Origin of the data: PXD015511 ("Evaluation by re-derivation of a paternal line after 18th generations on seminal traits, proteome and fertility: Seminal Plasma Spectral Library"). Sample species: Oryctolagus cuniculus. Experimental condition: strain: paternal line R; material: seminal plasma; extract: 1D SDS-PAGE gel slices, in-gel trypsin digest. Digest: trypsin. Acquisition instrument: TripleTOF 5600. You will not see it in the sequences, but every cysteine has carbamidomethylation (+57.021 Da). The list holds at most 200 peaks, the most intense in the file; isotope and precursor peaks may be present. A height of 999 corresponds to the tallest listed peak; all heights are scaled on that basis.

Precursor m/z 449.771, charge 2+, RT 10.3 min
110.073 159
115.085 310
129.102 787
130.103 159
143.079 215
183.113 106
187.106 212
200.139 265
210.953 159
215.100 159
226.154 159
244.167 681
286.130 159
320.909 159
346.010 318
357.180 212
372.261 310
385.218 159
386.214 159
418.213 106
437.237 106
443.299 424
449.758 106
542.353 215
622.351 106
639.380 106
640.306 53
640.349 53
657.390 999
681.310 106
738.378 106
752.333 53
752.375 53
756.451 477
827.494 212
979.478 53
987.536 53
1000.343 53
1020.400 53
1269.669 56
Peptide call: AAVDVAKPK
Conf.: 0.99
Other candidates: none found
Theoretical neutral mass: 897.5284 Da
Marked peaks:
* 115.09 = a2
* 129.10 = y1-H2O
* 143.08 = b2
* 187.11 = int VD-CO
* 200.14 = int AK
* 215.10 = int VD
* 226.15 = y2-H2O
* 244.17 = y2
* 357.18 = b4
* 372.26 = y3
* 443.30 = y4
* 639.38 = y6-H2O
* 657.39 = y6
* 756.45 = y7
* 827.49 = y8